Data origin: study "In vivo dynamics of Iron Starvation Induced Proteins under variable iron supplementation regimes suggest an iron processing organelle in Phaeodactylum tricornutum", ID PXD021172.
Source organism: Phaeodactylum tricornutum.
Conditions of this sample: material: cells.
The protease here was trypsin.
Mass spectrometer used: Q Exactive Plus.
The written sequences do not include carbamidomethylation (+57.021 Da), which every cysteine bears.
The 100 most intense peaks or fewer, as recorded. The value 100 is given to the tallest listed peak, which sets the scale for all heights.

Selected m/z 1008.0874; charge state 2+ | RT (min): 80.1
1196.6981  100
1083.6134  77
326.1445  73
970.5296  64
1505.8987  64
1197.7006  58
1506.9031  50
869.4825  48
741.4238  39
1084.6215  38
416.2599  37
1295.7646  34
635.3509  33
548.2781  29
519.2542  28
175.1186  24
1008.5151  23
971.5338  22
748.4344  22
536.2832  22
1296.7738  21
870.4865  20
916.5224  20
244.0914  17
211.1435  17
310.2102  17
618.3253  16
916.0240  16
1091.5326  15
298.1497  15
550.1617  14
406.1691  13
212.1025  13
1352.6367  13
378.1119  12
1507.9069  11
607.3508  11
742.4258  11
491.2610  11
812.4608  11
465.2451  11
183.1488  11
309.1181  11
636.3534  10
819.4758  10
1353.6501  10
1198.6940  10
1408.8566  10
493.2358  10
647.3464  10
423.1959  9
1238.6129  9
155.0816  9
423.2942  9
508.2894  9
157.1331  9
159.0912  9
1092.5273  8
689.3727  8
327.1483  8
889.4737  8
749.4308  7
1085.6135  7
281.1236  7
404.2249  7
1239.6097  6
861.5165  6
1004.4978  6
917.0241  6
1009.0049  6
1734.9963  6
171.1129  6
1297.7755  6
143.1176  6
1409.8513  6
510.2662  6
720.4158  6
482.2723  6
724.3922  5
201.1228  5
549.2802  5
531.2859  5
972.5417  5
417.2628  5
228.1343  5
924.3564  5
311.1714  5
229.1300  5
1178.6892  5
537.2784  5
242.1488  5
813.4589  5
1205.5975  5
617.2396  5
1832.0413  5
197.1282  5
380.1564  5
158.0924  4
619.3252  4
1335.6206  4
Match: ALPGGNPLVILTGAPLDLQR, 0.99
Calculated mass: 2014.1575 Da
Mass error: +1.4 ppm
Protein match: AAA+ ATPase domain-containing protein (PTTT1_LOCUS62, A0A8J9X0E9)
Protein's organism: Phaeodactylum tricornutum
Fragment annotation: y11 at 1196.6981, y10 at 1083.6134, internal PGGN at 326.1445, y9 at 970.5296, y14 at 1505.8987, y11 M+1 at 1197.7006, y14 M+1 at 1506.9031, y8 at 869.4825, y6 at 741.4238, y10 M+1 at 1084.6215, y3 at 416.2599, y12 at 1295.7646, y1 at 175.1186, y9 M+1 at 971.5338, internal PGGNPL at 536.2832, y12 M+1 at 1296.7738, y8 M+1 at 870.4865, y18(2+) M+1 at 916.5224, internal LP at 211.1435, internal PLV at 310.2102, y18(2+) at 916.0240, internal NP at 212.1025, y14 M+2 at 1507.9069, y6 M+1 at 742.4258, y7 at 812.4608, internal LP-CO at 183.1488, b9 at 819.4758, y11 M+2 at 1198.6940, y13 at 1408.8566, b6-NH3 at 493.2358, internal PGGNP at 423.1959, internal PG at 155.0816, internal PLVI at 423.2942, a2 at 157.1331, internal PGGN M+1 at 327.1483, y18(2+) M+2 at 917.0241, y12 M+2 at 1297.7755, y13 M+1 at 1409.8513, b6 at 510.2662, a6 at 482.2723, y6-NH3 at 724.3922, y4 at 531.2859, y9 M+2 at 972.5417, y3 M+1 at 417.2628, y11-H2O at 1178.6892, internal LQ at 242.1488, y7 M+1 at 813.4589, y1-NH3 at 158.0924